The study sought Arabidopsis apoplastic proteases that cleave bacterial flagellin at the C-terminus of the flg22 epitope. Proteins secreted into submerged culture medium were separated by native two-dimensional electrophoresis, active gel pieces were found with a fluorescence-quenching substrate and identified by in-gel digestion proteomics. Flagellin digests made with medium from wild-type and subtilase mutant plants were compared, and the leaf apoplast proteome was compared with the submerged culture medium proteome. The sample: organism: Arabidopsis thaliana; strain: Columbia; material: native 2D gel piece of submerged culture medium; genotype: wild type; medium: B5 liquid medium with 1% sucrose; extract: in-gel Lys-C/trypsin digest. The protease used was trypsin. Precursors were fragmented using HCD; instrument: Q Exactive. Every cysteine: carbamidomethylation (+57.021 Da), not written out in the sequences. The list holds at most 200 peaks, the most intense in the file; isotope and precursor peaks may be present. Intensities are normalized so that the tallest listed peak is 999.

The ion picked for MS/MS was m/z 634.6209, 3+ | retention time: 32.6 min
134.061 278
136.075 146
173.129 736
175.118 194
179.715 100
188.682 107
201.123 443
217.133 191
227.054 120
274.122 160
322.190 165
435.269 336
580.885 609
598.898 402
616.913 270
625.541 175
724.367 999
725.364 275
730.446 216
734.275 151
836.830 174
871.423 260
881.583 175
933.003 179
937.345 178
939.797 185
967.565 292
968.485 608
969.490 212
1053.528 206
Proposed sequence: SILCANCDPFSSDLFR
Confidence: 90%
PTMs: only the fixed ones
Elemental formula: C81H124N22O27S2
Error: -2.0 ppm
Cleavages seen: 7 of 15
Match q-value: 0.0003
Neutral mass: 1900.841 Da
What each peak is:
y1	175.118
y2	322.190
y3	435.269
y6	724.367
y7	871.423
y8	968.485
b2	201.123
a2	173.129
int(LC)	274.122
y6 M+1	725.364
y8 M+1	969.490